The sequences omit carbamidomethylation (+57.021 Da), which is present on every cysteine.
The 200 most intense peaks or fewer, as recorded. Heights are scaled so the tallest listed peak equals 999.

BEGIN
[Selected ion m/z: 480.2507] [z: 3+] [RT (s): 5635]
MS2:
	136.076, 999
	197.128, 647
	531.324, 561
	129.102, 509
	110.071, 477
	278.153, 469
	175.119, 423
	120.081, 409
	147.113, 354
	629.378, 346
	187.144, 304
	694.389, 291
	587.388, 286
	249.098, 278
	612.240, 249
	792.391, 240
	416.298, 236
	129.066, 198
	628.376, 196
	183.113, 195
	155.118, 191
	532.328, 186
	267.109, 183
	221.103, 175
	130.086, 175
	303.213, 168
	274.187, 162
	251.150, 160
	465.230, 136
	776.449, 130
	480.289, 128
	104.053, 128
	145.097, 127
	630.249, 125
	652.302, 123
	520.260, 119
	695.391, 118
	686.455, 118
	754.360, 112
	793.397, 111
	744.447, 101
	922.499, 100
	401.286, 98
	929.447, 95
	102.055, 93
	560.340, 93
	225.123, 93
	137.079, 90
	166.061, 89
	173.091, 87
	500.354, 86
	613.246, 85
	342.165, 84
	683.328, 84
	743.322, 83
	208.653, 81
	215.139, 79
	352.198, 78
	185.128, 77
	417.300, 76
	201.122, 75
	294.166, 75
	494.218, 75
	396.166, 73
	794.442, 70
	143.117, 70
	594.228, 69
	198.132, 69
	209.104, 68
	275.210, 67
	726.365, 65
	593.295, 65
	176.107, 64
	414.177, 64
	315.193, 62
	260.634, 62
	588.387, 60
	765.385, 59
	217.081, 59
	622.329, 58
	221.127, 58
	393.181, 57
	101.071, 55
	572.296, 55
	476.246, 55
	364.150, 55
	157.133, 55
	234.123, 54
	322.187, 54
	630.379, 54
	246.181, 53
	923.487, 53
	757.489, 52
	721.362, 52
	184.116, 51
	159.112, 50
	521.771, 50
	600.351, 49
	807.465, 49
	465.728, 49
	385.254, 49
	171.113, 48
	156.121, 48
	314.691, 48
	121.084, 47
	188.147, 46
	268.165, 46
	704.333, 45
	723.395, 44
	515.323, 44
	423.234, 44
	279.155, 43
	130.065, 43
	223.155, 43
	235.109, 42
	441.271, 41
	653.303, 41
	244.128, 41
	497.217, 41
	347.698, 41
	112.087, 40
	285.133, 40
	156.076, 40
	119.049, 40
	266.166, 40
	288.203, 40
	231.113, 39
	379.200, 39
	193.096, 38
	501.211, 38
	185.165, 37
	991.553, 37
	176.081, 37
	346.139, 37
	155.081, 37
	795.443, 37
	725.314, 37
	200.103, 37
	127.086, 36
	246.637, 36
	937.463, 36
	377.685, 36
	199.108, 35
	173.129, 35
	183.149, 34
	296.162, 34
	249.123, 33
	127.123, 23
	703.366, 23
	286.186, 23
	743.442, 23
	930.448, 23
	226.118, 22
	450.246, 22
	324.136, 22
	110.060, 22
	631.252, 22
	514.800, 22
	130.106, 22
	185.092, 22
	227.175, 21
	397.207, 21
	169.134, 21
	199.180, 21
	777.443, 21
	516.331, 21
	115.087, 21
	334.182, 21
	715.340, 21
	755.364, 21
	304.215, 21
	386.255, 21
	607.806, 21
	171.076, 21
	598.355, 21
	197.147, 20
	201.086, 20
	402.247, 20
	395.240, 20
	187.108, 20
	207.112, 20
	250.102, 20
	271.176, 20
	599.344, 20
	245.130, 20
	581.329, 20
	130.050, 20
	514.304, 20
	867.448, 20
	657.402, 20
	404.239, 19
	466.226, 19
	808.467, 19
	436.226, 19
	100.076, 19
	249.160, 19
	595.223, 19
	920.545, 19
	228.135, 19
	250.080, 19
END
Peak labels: 147.113 -> y(1) +K, 278.153 -> y(2) +M, 393.181 -> y(3) +D, 593.295 -> y(5) +VT, 721.362 -> y(6) +Q, 792.391 -> y(7) +A, 929.447 -> y(8) +H, 465.230 -> y(8)^2, 521.771 -> y(9)^2 +L, 572.296 -> y(10)^2 +T, 607.806 -> y(11)^2 +A, 225.123 -> b(2) +[-17.0265]-QI, 296.162 -> b(3) +A, 397.207 -> b(4) +T, 129.102 -> y(1)-18, 130.086 -> y(1)-17, 704.333 -> y(6)-17, 207.112 -> b(2)-18, 379.200 -> b(4)-18, 197.128 -> a(2), 268.165 -> a(3), 322.187 -> internal LHA, 352.198 -> internal TLH, 423.234 -> internal ATLH, 450.246 -> internal LHAQ, 101.071 -> imm(Q), 104.053 -> imm(M), 110.071 -> imm(H), 198.132 -> a(2) M+1, 279.155 -> y(2) M+1, 465.728 -> y(8)^2 M+1, 466.226 -> y(8)^2 M+2, 793.397 -> y(7) M+1, 930.448 -> y(8) M+1
Putative IDs:
1) [-17.0265]-QIATLHAQVTDMK, probability 99%
Modified residues: cyclisation to pyroglutamate on the N-terminus
Monoisotopic mass: 1437.7286 Da
Error: +1.2 ppm
Cleavages seen: 10 of 12
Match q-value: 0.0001
Organism: Mus musculus
Precursor neutral mass: 1437.730 Da

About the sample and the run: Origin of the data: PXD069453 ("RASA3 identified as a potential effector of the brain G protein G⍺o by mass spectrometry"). The analysed material came from Mus musculus. Protease used: trypsin. Tandem mass spectra were obtained on Q Exactive Plus by means of HCD fragmentation.